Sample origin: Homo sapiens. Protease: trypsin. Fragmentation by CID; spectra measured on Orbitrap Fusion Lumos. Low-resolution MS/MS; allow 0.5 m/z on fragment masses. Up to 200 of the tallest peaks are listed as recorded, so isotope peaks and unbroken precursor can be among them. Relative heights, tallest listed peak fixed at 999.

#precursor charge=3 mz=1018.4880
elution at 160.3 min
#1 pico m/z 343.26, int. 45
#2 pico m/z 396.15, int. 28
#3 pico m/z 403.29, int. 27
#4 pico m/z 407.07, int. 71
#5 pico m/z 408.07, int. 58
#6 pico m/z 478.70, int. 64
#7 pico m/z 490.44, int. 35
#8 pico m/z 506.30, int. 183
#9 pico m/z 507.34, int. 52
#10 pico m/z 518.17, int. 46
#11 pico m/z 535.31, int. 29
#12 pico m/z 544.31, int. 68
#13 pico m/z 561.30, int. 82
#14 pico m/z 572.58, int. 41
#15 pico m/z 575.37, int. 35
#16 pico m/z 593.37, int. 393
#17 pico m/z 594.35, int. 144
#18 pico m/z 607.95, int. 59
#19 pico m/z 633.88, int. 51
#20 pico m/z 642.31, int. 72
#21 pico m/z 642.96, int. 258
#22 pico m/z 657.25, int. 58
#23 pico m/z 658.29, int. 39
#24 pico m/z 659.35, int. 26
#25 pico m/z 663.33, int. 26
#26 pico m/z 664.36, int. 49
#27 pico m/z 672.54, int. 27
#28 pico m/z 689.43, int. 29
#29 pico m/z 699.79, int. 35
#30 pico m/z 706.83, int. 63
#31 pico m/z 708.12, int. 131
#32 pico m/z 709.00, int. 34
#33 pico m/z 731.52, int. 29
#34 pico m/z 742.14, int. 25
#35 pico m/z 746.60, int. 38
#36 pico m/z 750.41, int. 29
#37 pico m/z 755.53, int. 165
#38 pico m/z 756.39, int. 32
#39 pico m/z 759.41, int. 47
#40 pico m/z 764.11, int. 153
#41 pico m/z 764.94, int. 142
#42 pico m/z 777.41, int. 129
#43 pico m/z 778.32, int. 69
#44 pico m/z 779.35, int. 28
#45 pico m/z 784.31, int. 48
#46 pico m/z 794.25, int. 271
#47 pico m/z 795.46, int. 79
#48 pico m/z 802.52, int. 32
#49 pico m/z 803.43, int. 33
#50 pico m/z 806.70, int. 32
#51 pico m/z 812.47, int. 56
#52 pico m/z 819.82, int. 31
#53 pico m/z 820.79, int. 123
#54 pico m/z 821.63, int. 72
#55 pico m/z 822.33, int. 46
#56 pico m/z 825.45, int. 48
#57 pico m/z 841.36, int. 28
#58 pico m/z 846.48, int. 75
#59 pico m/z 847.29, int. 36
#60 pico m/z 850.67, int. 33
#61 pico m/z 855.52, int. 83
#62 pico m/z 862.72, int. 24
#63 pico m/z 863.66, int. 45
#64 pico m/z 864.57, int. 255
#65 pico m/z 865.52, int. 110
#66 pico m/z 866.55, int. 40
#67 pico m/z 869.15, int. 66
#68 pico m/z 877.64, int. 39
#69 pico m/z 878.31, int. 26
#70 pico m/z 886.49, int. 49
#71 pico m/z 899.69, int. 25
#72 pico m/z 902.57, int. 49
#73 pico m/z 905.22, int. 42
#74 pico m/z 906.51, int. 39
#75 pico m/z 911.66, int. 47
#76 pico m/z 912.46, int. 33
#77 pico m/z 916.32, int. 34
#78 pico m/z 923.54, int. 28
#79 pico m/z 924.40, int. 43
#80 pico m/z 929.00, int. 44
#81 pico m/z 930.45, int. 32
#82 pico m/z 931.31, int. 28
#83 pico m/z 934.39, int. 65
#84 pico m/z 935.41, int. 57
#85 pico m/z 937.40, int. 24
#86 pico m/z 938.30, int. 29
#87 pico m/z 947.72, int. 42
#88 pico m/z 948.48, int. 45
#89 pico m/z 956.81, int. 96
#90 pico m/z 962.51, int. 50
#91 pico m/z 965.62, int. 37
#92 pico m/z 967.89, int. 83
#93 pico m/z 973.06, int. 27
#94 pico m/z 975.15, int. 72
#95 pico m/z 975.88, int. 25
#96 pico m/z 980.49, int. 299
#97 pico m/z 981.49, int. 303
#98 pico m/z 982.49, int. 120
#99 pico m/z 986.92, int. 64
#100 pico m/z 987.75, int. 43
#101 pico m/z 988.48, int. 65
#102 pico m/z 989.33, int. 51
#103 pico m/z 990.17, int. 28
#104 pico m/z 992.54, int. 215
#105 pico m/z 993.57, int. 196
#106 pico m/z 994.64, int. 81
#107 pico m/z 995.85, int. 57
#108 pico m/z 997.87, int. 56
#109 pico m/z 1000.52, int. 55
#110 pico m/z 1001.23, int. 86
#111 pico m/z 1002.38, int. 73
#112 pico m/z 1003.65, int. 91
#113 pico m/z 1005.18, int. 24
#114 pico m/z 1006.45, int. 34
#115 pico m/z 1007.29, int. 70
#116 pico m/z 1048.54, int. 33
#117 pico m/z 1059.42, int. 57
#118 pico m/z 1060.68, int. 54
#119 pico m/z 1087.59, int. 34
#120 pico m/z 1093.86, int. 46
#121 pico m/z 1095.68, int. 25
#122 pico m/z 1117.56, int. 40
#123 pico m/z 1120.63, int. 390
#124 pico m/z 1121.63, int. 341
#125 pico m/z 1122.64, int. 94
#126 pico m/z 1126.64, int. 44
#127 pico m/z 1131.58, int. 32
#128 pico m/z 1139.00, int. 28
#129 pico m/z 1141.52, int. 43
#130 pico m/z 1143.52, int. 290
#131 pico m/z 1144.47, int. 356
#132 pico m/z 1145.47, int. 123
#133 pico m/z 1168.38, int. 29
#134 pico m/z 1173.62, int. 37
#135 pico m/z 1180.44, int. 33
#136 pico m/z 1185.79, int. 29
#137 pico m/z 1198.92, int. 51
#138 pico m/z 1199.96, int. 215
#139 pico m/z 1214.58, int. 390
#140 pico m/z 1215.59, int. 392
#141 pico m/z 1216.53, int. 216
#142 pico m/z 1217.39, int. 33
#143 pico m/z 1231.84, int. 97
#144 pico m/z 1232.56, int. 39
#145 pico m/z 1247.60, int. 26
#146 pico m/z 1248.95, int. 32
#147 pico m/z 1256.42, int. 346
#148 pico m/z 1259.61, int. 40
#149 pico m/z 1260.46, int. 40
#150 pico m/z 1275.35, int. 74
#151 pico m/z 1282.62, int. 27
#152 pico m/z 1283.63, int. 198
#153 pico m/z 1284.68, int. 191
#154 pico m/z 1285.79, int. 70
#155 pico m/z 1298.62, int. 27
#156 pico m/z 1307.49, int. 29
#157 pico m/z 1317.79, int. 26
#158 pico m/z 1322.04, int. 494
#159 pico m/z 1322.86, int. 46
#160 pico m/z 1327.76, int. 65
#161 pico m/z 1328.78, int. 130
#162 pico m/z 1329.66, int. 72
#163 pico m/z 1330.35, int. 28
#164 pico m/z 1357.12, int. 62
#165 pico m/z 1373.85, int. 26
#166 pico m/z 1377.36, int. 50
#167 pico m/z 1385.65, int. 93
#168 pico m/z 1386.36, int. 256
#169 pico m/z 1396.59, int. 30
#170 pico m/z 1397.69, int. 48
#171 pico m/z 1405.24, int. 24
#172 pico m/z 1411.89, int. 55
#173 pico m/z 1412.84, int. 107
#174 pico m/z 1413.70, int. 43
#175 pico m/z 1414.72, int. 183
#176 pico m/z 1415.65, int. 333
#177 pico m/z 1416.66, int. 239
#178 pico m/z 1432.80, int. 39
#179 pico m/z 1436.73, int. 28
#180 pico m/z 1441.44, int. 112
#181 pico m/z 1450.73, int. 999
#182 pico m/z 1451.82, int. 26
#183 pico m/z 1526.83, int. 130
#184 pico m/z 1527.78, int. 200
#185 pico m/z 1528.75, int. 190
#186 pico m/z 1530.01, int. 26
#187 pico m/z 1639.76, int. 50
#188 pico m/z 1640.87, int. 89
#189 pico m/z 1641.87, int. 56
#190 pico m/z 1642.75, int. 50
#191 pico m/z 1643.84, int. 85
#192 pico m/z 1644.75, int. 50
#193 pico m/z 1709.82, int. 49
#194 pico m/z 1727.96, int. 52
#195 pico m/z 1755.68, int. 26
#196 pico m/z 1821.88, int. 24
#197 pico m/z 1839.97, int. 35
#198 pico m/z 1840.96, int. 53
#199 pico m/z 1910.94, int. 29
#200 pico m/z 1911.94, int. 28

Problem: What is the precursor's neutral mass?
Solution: 3052.442 Da. Working: subtract the proton mass 1.00728 from the m/z, then multiply by 3.

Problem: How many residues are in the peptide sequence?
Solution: 24 residues in total.

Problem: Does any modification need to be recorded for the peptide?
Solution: Yes, this peptide has a TMT 6/10/11-plex tag on the N-terminus.

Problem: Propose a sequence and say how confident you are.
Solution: (tmt)-LYSPSSQQYQDISIAYGEHLMQEH (secure, 99%)

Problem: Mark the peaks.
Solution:
343.26,b1
506.30,b2
507.34,b2 iso1
544.31,y4
575.37,b3-H2O
593.37,b3
594.35,b3 iso1
657.25,y5
708.12,y12^2+
755.53,y13-H2O^2+
764.11,b11^2+ or y13^2+
777.41,b5 or y6-NH3
794.25,y6
820.79,b12^2+
846.48,b6-H2O
847.29,b6-H2O iso1
864.57,b6
865.52,b6 iso1
967.89,y16^2+
980.49,y8
992.54,b7
1120.63,b8
1121.63,b8 iso1
1143.52,y9
1214.58,y10
1283.63,b9
1284.68,b9 iso1
1385.65,b22^2+
1414.72,y12
1526.83,b11
1527.78,y13
1528.75,y13 iso1
1639.76,b12
1839.97,b14
1910.94,b15
1911.94,b15 iso1

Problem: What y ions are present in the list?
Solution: y4, y5, y6, y8, y9, y10, y12, y13 and y16.

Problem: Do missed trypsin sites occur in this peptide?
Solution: It has none.

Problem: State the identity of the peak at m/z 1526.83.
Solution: m/z 1526.83 is due to b11, that is, the first 11 residues (LYSPSSQQYQD), charge 1+.